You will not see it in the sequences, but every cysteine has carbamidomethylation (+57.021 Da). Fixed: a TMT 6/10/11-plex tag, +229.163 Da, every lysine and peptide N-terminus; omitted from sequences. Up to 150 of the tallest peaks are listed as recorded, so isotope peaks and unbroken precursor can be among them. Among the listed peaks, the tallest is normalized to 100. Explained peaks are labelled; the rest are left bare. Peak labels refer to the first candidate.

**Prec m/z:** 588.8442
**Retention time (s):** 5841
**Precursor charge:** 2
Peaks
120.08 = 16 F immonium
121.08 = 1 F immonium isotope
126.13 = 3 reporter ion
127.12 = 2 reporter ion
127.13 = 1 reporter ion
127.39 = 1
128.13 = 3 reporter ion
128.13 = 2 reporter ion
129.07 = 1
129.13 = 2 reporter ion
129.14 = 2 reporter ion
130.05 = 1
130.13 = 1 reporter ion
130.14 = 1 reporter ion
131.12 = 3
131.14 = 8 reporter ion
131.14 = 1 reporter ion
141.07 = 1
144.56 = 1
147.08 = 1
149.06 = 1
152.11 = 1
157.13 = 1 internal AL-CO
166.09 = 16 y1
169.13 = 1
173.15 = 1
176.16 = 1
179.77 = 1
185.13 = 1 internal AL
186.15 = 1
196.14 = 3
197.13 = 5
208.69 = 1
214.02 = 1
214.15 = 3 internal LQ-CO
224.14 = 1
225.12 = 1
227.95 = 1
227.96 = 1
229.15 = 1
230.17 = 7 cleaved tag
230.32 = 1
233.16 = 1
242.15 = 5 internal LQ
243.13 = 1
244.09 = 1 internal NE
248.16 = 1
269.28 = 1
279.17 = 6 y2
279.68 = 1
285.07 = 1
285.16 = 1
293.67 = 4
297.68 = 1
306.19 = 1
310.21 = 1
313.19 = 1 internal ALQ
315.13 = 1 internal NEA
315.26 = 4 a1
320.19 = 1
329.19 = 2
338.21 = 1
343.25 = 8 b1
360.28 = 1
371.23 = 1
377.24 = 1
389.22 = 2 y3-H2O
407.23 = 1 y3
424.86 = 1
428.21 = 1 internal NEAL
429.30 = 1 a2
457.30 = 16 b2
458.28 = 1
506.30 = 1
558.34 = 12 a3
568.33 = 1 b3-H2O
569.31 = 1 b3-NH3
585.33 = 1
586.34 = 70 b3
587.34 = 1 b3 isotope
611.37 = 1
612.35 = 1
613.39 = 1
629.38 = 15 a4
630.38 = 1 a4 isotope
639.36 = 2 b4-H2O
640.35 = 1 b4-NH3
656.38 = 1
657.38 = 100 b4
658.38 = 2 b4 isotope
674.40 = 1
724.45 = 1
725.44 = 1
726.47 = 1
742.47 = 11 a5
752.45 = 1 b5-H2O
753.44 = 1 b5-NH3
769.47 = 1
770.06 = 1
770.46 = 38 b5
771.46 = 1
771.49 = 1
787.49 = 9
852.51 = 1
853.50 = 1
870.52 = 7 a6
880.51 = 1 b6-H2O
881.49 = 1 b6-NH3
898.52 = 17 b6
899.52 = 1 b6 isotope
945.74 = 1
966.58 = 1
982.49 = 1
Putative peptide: LNEALQLF (confident, 99%)
Modified residues: only the fixed ones
Precursor error: -1.2 ppm
Explained intensity: 88%
Backbone bonds with an ion: 7 of 7
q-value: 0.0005
Cleavage: one end was not made by the enzyme
Order taken from the database: none

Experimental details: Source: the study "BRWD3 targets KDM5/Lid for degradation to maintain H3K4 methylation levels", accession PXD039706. The biological material was derived from Drosophila melanogaster. Protease: trypsin. The instrument in this experiment was Orbitrap Fusion; ions were fragmented by HCD.